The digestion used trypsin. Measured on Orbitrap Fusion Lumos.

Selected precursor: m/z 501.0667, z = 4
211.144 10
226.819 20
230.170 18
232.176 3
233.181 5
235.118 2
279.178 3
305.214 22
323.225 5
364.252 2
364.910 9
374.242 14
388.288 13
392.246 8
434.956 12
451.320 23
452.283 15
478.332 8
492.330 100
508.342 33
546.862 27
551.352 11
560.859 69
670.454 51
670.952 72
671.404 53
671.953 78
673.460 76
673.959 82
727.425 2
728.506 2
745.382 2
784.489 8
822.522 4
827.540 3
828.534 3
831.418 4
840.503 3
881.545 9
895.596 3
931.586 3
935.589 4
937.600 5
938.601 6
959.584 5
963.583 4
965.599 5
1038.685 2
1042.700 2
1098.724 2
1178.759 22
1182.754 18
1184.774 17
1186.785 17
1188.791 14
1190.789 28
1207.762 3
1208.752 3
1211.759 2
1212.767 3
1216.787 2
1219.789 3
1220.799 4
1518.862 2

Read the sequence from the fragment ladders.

Precursor m/z = 501.0667, charge = 4+, neutral mass = 2000.238 Da.

y-ion ladder, read starting at the C-terminus, from H2O plus a proton (19.018):
y1 451.320: +432.302 = K(+304.21)
y2 508.342: +57.022 = G
y3 671.404: +163.062 = Y
y4 784.489: +113.085 = L/I
y5 881.545: +97.056 = P
Interval from the last y ion to the full peptide (MH+): 1119.70 = a stretch of undetermined residues

Series: b; read from: N-terminus; start: a proton (1.007):
b1 452.283: +451.276 = F with the terminal +304.21
b2 551.352: +99.069 = V

Given the precursor mass, the b ion at 551.352 and the y ion at 881.545 break bonds that are 569.36 apart: perhaps H + K(+304.21) (order unknown)

These steps get as far as [TMTpro]-FV[569.36 Da]PLYGK[TMTpro], leaving the gaps open. L = Leu or Ile.

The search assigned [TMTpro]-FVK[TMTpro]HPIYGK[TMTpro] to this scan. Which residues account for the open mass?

569.36 = K[TMTpro]H (calculated 569.361)
Calculated mass 2000.239 Da; observed 2000.238 Da.

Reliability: 0.99
Assignments: 492.330: b3^2, 560.859: b4^2, 671.404: y3, 508.342: y2, 451.320: y1, 305.214: tag ion, 452.283: b1, 374.242: b4^3, 551.352: b2, 881.545: y5, 784.489: y4